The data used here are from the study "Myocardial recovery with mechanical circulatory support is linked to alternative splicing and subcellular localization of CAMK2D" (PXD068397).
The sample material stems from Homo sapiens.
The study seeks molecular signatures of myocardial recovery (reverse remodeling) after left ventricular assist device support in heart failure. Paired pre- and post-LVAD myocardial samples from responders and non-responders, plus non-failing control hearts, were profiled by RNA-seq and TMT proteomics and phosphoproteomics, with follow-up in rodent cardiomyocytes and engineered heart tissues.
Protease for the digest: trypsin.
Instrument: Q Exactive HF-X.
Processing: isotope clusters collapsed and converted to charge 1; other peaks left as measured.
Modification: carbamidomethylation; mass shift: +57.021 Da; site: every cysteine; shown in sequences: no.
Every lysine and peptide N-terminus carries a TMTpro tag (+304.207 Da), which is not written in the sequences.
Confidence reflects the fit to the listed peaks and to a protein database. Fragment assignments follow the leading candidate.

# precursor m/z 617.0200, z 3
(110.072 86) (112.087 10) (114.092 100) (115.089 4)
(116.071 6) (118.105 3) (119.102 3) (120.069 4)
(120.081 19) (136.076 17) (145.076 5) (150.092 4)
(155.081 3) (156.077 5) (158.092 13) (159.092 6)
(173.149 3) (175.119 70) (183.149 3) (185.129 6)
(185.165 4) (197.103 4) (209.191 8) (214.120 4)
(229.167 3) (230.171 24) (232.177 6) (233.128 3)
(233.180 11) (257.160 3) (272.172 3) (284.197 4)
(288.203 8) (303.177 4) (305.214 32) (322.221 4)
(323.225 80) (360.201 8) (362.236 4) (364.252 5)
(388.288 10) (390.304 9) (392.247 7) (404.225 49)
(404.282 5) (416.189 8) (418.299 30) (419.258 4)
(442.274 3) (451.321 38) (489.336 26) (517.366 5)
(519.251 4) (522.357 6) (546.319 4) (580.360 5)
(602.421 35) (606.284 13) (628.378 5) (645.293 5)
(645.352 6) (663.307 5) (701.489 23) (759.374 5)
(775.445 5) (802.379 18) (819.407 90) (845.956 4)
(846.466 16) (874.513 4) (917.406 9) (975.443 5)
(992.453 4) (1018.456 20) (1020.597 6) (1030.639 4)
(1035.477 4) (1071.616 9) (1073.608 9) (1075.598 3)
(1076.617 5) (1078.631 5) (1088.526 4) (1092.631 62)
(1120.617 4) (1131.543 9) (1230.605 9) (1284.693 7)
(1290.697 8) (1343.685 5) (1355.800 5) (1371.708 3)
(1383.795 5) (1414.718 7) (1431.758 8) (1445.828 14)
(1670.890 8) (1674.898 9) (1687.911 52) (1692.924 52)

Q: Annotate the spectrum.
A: 112.087: immonium R-NH3; 158.092: y1-NH3; 175.119: y1; 284.197: internal ALV; 303.177: y2; 305.214: intact tag; 390.304: a1; 404.225: y3; 416.189: internal DGRS; 418.299: b1; 489.336: b2; 519.251: y4; 602.421: b3; 606.284: y5; 701.489: b4; 802.379: y7-NH3; 819.407: y7; 917.406: y8-NH3; 1018.456: y9-NH3; 1030.639: b7; 1035.477: y9; 1131.543: y10-NH3; 1230.605: y11-NH3; 1343.685: y12-NH3; 1414.718: y13-NH3; 1431.758: y13; 1445.828: b11

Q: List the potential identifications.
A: IALVITDGRSDTQR, probability 99%

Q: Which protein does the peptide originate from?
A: Collagen alpha-1(VI) chain (COL6A1, P12109), residues 723 to 736.

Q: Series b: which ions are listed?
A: b1, b2, b3, b4, b7 and b11.

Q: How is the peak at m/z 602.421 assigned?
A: The m/z 602.421 peak is b3, meaning the first 3 residues (IAL), charge 1+.

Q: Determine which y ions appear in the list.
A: y1, y2, y3, y4, y5, y7, y9 and y13.